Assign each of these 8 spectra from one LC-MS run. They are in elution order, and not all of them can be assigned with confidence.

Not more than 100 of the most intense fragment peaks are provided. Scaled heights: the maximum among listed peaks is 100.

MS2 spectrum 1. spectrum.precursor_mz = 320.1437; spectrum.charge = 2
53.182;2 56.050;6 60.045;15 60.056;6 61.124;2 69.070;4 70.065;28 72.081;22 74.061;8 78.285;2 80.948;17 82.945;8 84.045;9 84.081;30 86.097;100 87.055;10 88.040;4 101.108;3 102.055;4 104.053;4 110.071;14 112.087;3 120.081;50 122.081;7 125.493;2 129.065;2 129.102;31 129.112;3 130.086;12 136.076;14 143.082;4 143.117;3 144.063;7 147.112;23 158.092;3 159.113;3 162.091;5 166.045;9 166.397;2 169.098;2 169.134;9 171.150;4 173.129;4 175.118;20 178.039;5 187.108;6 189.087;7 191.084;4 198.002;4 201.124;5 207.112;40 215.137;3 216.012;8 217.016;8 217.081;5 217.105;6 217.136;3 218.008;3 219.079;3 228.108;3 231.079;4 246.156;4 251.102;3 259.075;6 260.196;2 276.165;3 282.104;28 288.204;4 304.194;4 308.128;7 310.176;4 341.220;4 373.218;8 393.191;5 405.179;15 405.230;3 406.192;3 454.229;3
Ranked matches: no reliable match
Measured neutral mass: 638.273 Da

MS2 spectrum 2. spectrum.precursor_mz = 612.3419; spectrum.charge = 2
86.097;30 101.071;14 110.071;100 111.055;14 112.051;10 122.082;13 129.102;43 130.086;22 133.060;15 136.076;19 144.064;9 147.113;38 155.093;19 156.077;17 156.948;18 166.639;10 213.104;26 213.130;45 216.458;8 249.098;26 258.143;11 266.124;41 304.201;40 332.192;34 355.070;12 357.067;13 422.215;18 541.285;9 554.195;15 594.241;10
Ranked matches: not identified
Measured neutral mass: 1222.669 Da

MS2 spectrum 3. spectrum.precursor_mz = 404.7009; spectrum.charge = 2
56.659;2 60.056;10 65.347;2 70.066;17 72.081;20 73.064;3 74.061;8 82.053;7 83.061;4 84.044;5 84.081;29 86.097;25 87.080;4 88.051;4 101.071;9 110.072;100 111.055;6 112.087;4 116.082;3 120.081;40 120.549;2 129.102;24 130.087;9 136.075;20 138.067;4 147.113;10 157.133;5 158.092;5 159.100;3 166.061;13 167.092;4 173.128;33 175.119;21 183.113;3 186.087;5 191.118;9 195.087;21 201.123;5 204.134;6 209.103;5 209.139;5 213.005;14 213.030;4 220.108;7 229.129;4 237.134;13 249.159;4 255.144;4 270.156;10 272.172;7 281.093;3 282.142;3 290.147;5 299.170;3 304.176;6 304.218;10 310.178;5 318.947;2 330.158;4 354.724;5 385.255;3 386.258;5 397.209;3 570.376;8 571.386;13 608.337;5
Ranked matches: no confident match
Measured neutral mass: 807.387 Da

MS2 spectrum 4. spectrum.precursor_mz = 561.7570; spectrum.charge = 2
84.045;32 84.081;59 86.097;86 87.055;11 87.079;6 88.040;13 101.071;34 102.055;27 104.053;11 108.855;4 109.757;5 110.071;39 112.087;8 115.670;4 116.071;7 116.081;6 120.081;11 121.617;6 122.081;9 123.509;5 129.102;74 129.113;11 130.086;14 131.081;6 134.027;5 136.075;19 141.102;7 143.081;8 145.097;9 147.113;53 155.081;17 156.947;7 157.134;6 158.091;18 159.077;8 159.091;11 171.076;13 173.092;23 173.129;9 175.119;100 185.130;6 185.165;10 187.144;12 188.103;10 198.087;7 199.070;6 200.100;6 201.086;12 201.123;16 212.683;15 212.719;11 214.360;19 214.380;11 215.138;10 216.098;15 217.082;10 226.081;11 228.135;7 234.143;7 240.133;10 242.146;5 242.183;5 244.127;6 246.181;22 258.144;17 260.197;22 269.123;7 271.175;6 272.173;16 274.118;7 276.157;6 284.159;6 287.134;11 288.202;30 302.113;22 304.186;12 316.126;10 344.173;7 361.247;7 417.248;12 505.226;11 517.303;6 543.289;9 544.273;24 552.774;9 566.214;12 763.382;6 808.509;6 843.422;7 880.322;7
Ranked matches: none found
Measured neutral mass: 1121.499 Da

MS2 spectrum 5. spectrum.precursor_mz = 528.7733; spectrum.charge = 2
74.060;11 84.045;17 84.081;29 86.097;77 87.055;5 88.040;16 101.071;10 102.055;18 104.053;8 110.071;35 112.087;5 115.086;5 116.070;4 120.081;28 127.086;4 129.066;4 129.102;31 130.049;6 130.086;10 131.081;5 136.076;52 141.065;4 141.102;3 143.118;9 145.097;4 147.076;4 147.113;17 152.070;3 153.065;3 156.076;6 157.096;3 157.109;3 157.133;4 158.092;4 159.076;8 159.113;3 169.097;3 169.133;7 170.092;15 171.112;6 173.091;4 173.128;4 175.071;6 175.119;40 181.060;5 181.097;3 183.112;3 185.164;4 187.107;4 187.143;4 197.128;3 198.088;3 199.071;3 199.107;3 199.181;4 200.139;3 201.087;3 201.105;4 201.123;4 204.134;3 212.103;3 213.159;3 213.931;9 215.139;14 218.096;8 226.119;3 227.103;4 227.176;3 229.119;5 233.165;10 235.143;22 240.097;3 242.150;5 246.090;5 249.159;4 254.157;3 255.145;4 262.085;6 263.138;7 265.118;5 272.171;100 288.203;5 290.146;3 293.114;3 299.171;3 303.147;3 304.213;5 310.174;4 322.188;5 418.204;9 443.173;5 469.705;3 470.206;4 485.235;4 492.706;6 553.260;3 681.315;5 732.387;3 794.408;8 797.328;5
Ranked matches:
* VYLQNEYK - 65%
* anything else - 35%
Measured neutral mass: 1055.532 Da
Fragment matches: 86.10 is immonium L/I, 136.08 is immonium Y, 129.10 is y1-H2O, 84.08 is immonium K-NH3, 235.14 is a2, 102.06 is immonium E, 84.05 is immonium E-H2O, 147.11 is y1, 130.09 is y1-NH3, 101.07 is immonium Q, 794.41 is y6, 263.14 is b2, 681.32 is y5, 87.06 is immonium N, 310.17 is y2, 485.24 is int LQNE, 553.26 is y4

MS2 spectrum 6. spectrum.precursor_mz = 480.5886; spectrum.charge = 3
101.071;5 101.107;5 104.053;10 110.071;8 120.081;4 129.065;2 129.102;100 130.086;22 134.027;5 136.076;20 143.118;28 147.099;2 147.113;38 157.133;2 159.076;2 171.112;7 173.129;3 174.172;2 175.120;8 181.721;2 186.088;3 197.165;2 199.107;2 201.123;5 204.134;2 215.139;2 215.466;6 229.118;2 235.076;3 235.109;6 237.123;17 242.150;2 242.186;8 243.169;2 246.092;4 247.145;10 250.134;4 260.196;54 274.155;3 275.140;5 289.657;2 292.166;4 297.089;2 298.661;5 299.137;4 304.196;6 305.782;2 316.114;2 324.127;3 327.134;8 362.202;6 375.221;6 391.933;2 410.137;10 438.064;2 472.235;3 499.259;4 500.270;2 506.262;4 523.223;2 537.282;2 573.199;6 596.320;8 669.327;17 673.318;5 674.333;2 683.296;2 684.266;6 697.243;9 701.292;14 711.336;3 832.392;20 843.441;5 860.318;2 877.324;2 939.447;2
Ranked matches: unknown
Measured neutral mass: 1438.744 Da
Some peaks fit a peptide that may have been co-isolated: KYYMDLK (2+, m/z 480.75): 147.11 is y1, 260.20 is y2, 292.17 is b2, 375.22 is y3, 506.26 is y4, 669.33 is y5, 701.29 is b5, 832.39 is y6

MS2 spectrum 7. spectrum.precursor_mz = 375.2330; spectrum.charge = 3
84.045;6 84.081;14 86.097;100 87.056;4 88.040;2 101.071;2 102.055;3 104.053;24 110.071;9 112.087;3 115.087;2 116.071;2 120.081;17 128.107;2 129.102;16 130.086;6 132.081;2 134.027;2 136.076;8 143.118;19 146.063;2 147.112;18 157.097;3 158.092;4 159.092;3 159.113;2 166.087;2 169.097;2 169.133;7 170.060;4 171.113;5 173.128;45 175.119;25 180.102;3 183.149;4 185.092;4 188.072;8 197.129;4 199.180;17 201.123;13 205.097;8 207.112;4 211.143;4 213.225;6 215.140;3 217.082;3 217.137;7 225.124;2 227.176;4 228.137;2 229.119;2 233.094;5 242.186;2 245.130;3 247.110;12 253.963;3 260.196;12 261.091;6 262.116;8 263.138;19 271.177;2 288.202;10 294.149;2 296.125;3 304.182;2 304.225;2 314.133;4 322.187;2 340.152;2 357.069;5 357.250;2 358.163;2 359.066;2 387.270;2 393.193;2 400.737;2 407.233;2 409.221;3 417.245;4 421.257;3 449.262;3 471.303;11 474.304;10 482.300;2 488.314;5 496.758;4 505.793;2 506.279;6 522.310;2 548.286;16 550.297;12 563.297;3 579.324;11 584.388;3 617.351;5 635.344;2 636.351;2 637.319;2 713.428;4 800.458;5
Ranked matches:
* LLPSELPAKR - 85%
* anything else - 15%
Modifications: none; Measured neutral mass: 1122.677 Da
Fragment matches: 86.10 is immonium L/I, 175.12 is y1, 199.18 is a2, 84.08 is immonium K-NH3, 471.30 is y4, 84.05 is immonium E-H2O, 800.46 is y7, 314.13 is int PSE, 713.43 is y6, 158.09 is y1-NH3, 227.18 is b2, 102.06 is immonium E, 584.39 is y5, 112.09 is immonium R-NH3, 449.26 is y8 2+, 296.13 is int PSE-H2O, 400.74 is y7 2+

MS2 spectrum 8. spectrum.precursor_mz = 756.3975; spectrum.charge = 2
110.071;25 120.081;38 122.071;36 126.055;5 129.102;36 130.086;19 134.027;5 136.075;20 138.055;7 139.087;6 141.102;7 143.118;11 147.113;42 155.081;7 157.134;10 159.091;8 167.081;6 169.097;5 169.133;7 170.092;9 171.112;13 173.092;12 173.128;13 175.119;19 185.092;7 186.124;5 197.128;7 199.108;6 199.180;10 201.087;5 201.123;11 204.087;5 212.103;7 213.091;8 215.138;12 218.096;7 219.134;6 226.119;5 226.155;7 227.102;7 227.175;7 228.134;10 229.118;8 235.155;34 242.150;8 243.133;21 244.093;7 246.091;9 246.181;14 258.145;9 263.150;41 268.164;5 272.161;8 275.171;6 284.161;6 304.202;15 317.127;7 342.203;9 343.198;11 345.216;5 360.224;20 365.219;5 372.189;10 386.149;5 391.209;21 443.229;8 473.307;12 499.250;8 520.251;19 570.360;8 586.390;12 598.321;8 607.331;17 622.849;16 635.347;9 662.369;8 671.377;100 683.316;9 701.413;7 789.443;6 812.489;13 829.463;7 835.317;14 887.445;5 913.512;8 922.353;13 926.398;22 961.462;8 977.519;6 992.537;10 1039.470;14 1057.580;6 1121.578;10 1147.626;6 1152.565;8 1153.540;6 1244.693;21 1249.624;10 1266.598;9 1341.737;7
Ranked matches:
* QNM(ox)DHQRLLNVK - 35%
* anything else - 65%
Measured neutral mass: 1510.780 Da
Fragment matches: 147.11 is y1, 129.10 is y1-H2O, 110.07 is immonium H, 926.40 is b7, 360.22 is y3, 520.25 is b8 2+, 130.09 is y1-NH3, 1039.47 is b8, 246.18 is y2, 473.31 is y4, 586.39 is y5, 343.20 is y3-NH3, 1266.60 is b10, 635.35 is y10 2+, 1152.57 is b9

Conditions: Species listed for the study: Callithrix jacchus and Mus musculus. Sample conditions: health: normal; time: adult; extract: postsynaptic density fraction. The proteins had been digested by trypsin. Which instrument and fragmentation? Q Exactive HF-X and HCD.